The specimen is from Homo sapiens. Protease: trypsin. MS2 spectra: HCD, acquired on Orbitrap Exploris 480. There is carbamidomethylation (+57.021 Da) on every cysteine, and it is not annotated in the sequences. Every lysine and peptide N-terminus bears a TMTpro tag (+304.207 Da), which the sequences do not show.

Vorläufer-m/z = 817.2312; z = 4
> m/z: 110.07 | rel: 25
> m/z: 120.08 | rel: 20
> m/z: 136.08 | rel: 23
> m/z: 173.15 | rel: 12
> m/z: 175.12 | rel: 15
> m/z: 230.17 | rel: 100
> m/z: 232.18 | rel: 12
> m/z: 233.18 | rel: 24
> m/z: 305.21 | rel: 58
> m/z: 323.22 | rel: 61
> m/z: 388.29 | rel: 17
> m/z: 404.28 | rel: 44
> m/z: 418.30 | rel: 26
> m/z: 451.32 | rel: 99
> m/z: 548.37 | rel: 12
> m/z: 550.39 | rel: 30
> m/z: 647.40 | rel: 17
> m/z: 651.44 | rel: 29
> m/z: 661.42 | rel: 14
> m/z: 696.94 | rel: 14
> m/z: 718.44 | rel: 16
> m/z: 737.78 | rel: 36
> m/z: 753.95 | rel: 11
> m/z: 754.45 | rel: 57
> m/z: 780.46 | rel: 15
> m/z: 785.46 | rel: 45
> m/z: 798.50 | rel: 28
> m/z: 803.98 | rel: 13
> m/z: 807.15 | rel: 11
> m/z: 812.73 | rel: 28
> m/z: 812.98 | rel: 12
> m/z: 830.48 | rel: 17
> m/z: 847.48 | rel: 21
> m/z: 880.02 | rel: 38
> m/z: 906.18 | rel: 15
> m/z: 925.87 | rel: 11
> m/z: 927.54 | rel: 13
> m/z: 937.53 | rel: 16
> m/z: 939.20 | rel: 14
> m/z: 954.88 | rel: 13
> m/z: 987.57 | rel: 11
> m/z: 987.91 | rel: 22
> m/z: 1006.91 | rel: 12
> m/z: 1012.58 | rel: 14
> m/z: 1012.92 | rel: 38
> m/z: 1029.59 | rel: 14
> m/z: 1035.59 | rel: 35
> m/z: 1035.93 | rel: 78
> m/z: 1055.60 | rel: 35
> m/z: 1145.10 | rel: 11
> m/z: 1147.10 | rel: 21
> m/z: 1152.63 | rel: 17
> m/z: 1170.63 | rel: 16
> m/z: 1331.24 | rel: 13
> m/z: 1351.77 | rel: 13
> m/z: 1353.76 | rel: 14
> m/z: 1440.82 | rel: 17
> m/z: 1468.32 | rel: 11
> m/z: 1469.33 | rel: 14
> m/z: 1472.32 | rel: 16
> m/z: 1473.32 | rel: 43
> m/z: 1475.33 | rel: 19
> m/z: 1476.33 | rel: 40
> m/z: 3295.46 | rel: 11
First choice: VSGLGE(me)KVDVGKDQEFTVK, probability 0.85; something unlisted, probability 0.15
Mods: methylation on E6 | Calculated mass: 3264.9076 Da | Precursor error: -3.6 ppm | Bond coverage: 15 of 18 | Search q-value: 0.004 | From protein: Filamin-A (FLNA, P21333) | Organism: Homo sapiens | Precursor neutral mass: 3264.896 Da | Residues whose order the peaks leave open: G3-L4, E6-K7, G11-K12
Fragment ions:
* 120.08 = F immonium
* 305.21 = tag ion
* 404.28 = b1
* 451.32 = y1
* 550.39 = y2
* 647.40 = b7²⁺
* 651.44 = y3
* 661.42 = b4
* 696.94 = b8²⁺
* 718.44 = b5
* 737.78 = b13³⁺
* 754.45 = b9²⁺
* 780.46 = b14³⁺
* 798.50 = y4
* 803.98 = b10²⁺
* 812.73 = precursor-H2O⁴⁺
* 812.98 = precursor-NH3⁴⁺
* 830.48 = y9²⁺
* 880.02 = y10²⁺
* 906.18 = b17³⁺
* 925.87 = y17³⁺
* 927.54 = y5
* 937.53 = y11²⁺
* 939.20 = b18³⁺
* 954.88 = y18³⁺
* 1055.60 = y6
* 1170.63 = y7